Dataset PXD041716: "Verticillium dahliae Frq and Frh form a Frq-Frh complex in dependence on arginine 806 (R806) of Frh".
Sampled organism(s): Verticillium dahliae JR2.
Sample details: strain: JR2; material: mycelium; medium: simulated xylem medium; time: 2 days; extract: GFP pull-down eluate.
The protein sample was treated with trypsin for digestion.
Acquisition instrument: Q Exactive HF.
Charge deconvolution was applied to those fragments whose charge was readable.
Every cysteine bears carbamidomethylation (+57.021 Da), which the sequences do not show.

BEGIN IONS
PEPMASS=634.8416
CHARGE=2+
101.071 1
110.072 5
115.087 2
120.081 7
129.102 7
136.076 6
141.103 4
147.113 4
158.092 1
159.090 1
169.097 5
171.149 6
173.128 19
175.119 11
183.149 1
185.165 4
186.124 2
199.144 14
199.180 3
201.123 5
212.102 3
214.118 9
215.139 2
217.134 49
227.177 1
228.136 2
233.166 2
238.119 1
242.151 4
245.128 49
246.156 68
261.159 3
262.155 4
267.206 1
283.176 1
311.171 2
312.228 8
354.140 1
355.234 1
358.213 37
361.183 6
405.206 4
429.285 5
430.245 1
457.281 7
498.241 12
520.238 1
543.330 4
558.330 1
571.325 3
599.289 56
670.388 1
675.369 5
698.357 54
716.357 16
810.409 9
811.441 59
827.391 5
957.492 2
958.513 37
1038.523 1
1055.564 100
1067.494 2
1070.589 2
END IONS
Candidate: GGVPFLVTHDAR
How sure: near certain, 99%
Close rivals: none in contention
Molecular formula: C57H89N17O16 | Calculated mass: 1267.6673 Da | Observed mass: 1267.669 Da | Order taken from the database: G1-V3
Peak identities:
  110.072 imm H
  120.081 imm F
  158.092 y1-NH3
  173.128 internal-VT-CO
  175.119 y1
  186.124 a3
  201.123 internal-VT
  214.118 b3
  217.134 internal-PF-CO
  233.166 internal-FL-CO
  245.128 internal-PF
  246.156 y2
  261.159 internal-FL
  283.176 a4
  311.171 b4
  354.140 internal-THD
  358.213 internal-PFL
  361.183 y3
  457.281 internal-VPFL
  498.241 y4
  543.330 a6
  558.330 internal-PFLVT
  571.325 b6
  599.289 y5
  670.388 b7
  698.357 y6
  811.441 y7
  958.513 y8
  1055.564 y9